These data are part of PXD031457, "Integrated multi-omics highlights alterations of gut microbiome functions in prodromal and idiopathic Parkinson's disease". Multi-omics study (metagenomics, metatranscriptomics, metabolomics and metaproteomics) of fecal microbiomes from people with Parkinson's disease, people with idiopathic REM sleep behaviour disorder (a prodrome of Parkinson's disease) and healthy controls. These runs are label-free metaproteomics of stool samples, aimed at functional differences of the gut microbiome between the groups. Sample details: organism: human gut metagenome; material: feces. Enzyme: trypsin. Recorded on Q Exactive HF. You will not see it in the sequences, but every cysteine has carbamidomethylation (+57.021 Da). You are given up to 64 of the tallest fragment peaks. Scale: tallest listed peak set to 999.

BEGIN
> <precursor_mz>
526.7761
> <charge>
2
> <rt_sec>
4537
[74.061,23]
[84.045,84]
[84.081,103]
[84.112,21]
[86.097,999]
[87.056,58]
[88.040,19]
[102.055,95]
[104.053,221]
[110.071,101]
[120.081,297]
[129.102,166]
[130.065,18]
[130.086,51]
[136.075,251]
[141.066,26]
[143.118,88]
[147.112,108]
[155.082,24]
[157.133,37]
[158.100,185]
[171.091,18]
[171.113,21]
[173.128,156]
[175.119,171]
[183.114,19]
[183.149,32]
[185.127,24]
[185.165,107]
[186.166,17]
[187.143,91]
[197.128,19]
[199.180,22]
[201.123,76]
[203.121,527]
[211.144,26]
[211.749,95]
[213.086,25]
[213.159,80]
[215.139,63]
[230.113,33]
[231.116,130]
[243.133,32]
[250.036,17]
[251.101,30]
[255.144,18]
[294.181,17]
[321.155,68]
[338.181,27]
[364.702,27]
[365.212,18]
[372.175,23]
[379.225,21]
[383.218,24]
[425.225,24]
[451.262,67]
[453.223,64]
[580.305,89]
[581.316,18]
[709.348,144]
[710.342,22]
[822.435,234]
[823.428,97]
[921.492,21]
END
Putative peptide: MVLEEIYR, near certain
Modifications: none
Calculated mass: 1051.5372 Da
Precursor mass error: +0.4 ppm
Explained intensity: 62%
Bond coverage: 7 of 7
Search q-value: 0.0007
Measured neutral mass: 1051.538 Da
Residues the ladder does not order: none
Matched peaks:
84.045: imm(E-H2O)
86.097: imm(L/I)
102.055: imm(E)
104.053: imm(M)
136.075: imm(Y)
175.119: y1
185.165: internal VL-CO
186.166: internal VL-CO isotope
203.121: a2
213.159: internal VL
215.139: internal LE-CO
231.116: b2
243.133: internal LE
321.155: y2-NH3
338.181: y2
372.175: internal LEE
451.262: y3
580.305: y4
581.316: y4 isotope
709.348: y5
710.342: y5 isotope
822.435: y6
823.428: y6 isotope
921.492: y7